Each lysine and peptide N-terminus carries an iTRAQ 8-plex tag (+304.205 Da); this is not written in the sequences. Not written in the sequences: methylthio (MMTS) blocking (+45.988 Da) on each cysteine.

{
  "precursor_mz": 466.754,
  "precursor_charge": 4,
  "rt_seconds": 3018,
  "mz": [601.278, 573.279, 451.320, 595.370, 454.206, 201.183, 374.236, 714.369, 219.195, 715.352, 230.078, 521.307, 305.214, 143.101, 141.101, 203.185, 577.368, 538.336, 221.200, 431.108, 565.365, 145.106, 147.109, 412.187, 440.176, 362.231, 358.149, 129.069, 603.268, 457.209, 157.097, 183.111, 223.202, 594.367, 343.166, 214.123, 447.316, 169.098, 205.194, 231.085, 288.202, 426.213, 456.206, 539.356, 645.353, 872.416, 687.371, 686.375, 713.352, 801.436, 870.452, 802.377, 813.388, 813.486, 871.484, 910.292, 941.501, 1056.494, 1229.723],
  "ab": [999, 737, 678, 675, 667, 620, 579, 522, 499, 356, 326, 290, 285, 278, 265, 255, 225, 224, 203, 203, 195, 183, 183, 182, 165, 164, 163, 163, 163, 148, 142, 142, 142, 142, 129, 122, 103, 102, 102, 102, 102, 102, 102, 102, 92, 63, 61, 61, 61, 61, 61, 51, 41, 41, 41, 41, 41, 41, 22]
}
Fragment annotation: y1+ +K 451.320; y3+ +GS 595.370; b1+ +C 454.206; b2+ +F 601.278; b3+ +I 714.369; b5+ +VG 870.452; b6+ +A 941.501; y3-H2O+ 577.368; a1+ 426.213; a2+ 573.279; a3+ 686.375; tag ion 305.214
Possible peptides:
  CFIVGADNVGSK (confidence 99%)
Mods: only the fixed ones
Molecular formula: C67[13C]14H134N20[15N]2O23S2
Backbone bonds with an ion: 7 of 11
Precursor neutral mass: 1862.987 Da
Stretches of unproven order: V4-G5, D7-V9, G10-S11

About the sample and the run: The analysed material came from Homo sapiens. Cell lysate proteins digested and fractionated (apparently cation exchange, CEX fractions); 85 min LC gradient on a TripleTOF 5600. The sample: strain: Calu-3; material: cells. Protein digestion was performed with trypsin. Run on TripleTOF 5600.